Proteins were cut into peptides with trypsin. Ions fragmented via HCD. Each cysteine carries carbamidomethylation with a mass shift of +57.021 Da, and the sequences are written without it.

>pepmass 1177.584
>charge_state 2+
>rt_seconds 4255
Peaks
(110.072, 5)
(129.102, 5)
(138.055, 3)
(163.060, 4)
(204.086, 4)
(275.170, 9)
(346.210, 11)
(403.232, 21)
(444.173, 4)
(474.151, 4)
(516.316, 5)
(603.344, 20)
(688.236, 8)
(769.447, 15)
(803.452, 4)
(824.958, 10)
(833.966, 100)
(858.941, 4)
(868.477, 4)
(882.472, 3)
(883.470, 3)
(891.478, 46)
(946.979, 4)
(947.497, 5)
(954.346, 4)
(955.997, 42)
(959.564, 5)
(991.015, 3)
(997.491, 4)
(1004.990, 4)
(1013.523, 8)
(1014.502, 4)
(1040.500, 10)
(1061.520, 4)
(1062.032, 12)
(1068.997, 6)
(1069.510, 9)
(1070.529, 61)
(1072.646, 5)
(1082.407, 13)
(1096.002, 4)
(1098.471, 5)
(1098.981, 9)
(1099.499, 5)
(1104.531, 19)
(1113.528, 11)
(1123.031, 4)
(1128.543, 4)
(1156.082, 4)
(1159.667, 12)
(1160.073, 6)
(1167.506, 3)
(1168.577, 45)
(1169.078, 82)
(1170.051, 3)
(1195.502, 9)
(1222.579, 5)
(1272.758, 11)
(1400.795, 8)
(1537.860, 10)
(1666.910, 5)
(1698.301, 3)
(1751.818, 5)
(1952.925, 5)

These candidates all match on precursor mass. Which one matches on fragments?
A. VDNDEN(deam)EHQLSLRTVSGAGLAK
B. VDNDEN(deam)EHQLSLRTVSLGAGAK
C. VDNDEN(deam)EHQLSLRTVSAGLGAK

(B)

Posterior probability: 0.99
Assignments: 833.97 y(16) 2+; 1169.08 prec-NH3 2+; 1070.53 y(20) 2+; 891.48 y(17) 2+; 1168.58 prec-H2O 2+; 956.00 y(18) 2+; 403.23 y(5); 603.34 y(7); 1104.53 b(21) 2+; 769.45 y(15) 2+; 1082.41 b(9); 1159.67 y(12); 1062.03 y(20)-NH3 2+; 1272.76 y(13); 346.21 y(4); 1537.86 y(15); 824.96 y(16)-H2O 2+; 1040.50 b(19) 2+; 275.17 y(3); 1195.50 b(10); 1013.52 y(19) 2+; 688.24 b(6); 1400.80 y(14); 1069.00 b(20) 2+; 1751.82 b(15); 959.56 y(10); 129.10 y(1)-H2O; 516.32 y(6); 110.07 immonium H; 1666.91 y(16); 947.50 y(18)-NH3 2+; 1072.65 y(11); 1061.52 y(20)-H2O 2+; 1096.00 b(21)-NH3 2+; 954.35 b(8); 444.17 b(4); 803.45 y(9); 1004.99 b(18) 2+; 946.98 y(18)-H2O 2+; 882.47 y(17)-H2O 2+